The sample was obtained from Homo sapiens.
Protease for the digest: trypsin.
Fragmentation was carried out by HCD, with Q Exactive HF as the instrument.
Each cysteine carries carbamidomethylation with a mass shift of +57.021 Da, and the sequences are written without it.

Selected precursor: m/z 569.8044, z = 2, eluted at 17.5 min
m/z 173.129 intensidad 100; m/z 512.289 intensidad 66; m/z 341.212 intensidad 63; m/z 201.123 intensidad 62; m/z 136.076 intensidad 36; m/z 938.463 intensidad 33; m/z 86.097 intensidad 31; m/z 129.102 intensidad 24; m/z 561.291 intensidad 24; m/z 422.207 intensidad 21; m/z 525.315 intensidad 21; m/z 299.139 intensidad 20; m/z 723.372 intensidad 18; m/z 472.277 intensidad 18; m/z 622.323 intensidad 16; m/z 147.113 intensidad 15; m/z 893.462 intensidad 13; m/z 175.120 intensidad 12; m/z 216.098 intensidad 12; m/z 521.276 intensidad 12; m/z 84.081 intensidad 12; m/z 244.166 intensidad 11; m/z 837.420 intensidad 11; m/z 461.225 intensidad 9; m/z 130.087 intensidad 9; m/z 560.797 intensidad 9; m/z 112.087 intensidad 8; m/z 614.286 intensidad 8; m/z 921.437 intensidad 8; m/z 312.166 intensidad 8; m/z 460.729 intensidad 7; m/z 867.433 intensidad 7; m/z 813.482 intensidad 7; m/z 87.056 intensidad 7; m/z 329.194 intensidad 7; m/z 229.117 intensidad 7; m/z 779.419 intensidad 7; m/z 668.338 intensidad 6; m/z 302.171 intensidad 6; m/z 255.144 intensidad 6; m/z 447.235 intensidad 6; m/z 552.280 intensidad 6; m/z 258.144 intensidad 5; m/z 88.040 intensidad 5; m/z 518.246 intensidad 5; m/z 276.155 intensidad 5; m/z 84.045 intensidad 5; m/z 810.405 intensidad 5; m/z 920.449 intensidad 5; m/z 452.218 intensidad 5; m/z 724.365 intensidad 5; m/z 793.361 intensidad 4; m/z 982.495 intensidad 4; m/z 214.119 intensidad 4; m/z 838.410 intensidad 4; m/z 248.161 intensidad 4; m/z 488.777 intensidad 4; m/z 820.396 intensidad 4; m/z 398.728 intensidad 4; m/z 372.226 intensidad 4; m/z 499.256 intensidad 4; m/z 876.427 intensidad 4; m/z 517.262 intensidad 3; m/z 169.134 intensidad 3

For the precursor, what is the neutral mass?
Multiplying (m/z − 1.00728) by 2 gives a neutral mass of 1137.594 Da.

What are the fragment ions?
  175.12 y1
  329.19 y3
  525.32 y5
  341.21 y6++
  398.73 y7++
  512.29 y9++
  229.12 b2
  614.29 b5
  810.41 b7
  867.43 b8
  255.14 y2-NH3
  312.17 y3-NH3
  779.42 y7-NH3
  893.46 y8-NH3
  447.24 y8-NH3++
  299.14 b5-NH3++
  88.04 a1
  201.12 a2
  560.80 precursor-H2O++
  561.29 precursor-NH3++
  86.10 imm L/I
  87.06 imm N
  112.09 imm R-NH3

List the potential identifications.
DLNDRPVGPR (very strong, 99%)